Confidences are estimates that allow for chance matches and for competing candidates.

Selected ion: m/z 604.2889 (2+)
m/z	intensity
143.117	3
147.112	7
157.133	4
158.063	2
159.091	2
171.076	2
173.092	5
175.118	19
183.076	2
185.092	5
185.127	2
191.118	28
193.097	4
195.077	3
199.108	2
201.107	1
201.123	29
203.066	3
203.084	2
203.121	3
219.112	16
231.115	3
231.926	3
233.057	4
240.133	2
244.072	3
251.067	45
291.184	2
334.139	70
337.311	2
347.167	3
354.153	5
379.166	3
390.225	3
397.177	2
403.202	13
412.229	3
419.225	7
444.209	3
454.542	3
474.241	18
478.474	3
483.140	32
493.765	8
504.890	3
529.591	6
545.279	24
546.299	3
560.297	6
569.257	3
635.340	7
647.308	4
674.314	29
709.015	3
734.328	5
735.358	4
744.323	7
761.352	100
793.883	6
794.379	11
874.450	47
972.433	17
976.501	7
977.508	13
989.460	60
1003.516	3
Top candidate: FADLSEAANRN, probability 0.99
Intensity explained: 55%; Bond coverage: 7 of 10; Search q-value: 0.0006; Cleavage: one end was not made by the enzyme; Order taken from the database: F1-A2, N9-N11
Identified fragments: 191.12 a2, 201.12 internal LS, 219.11 b2, 334.14 b3, 403.20 y3, 474.24 y4, 545.28 y5, 674.31 y6, 734.33 b7, 744.32 y7-NH3, 761.35 y7, 972.43 y9-NH3, 989.46 y9

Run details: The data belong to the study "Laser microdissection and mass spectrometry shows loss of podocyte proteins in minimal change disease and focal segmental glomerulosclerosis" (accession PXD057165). The specimen is from Homo sapiens. For digestion, trypsin was used. The instrument in this experiment was Q Exactive.